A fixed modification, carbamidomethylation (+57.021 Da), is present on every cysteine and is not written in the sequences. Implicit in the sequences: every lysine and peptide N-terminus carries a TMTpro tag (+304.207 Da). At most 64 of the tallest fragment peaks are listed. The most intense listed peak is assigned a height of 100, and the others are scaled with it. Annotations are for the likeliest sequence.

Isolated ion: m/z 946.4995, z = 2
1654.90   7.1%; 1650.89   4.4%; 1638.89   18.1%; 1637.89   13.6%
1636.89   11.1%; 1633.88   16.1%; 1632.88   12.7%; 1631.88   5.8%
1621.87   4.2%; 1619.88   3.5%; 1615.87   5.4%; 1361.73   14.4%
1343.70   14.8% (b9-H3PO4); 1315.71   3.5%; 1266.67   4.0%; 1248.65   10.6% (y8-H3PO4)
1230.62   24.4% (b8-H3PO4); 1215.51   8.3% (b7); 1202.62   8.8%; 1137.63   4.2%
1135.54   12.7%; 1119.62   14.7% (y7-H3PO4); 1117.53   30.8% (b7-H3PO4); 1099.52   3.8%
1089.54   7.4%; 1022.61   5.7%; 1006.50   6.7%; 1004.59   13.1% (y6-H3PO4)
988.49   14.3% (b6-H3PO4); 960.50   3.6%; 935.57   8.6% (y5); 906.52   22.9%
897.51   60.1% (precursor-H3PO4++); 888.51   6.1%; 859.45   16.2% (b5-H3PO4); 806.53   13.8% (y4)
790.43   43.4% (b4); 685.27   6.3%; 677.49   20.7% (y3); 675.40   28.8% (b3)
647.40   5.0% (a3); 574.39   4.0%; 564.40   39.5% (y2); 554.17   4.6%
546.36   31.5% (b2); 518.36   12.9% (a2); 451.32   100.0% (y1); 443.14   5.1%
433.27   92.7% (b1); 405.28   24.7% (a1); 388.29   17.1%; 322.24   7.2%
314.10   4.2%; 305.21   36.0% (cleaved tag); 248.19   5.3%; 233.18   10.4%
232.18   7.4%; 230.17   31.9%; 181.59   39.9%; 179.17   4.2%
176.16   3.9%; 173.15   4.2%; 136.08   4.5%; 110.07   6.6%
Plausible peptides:
* QIEDS(ph)EEIIK 0.99
Elemental formula: C67[13C]14H137N14[15N]4O30P
Precursor mass error: +0.4 ppm
Cleavages seen: 9 of 9
Organism: Plasmodium falciparum
Neutral mass: 1890.984 Da
Stretches of unproven order: none

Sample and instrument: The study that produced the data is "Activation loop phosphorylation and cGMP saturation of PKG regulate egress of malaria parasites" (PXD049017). Sample from Plasmodium falciparum 3D7. The sample: strain: 3D7; material: schizonts; treatment: compound 2 for 2 h then washout for 15 min; extract: phosphopeptides (SMOAC TiO2 and Fe-NTA), high pH reversed-phase fraction; tmt mix: PKG-GFP control, pkg T695A and pkg T695E lines (rapamycin treated), 3 biological x 2 technical replicates; fraction: 4. Digested with trypsin. Acquisition details: instrument Orbitrap Eclipse, fragmentation HCD.